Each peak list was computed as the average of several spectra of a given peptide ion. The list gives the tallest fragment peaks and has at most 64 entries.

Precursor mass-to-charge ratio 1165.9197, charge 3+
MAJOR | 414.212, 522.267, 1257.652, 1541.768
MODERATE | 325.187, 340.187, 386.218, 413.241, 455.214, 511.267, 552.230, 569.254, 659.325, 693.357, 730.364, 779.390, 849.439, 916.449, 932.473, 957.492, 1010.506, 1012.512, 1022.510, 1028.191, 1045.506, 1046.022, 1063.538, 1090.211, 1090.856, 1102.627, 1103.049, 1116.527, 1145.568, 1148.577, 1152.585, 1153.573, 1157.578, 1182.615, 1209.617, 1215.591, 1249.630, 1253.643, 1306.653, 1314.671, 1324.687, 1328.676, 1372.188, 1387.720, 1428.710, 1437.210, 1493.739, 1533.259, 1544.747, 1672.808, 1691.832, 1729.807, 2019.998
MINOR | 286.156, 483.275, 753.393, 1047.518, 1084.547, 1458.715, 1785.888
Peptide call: AGVWPLEDNPLVNAPHIQSELVAEWAHPYSR
Confidence: 75%
Not ruled out: [Propionamide]-GVWPLEDNPLVNAPHIQSELVAEWAHPYSR [15%]
More than one peptide fits the precursor and some of the fragments.
Assignments for the first candidate:
- internal-VW, 286.156
- internal-NPL, 325.187
- internal-PLE, 340.187
- a4, 386.218
- internal-ELVA, 413.241
- b4, 414.212
- internal-PLED, 455.214
- a5, 483.275
- b5, 511.267
- y4, 522.267
- internal-PLEDN, 569.254
- y5, 659.325
- y6, 730.364
- b7, 753.393
- y7, 916.449
- y17 2+, 1010.506
- y18 2+, 1046.022
- b20 2+, 1084.547
- y28 3+, 1090.211
- y19 2+, 1103.049
- y9, 1116.527
- y20 2+, 1152.585
- y10, 1215.591
- y22 2+, 1257.652
- y23 2+, 1314.671
- y11, 1328.676
- y24 2+, 1372.188
- b13-H2O, 1387.720
- y27-NH3 2+, 1533.259
- y27 2+, 1541.768
- y13, 1544.747
- y14, 1672.808
- y15, 1785.888
- y17, 2019.998

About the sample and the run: Sample organism: Escherichia coli. Fragmentation used: HCD.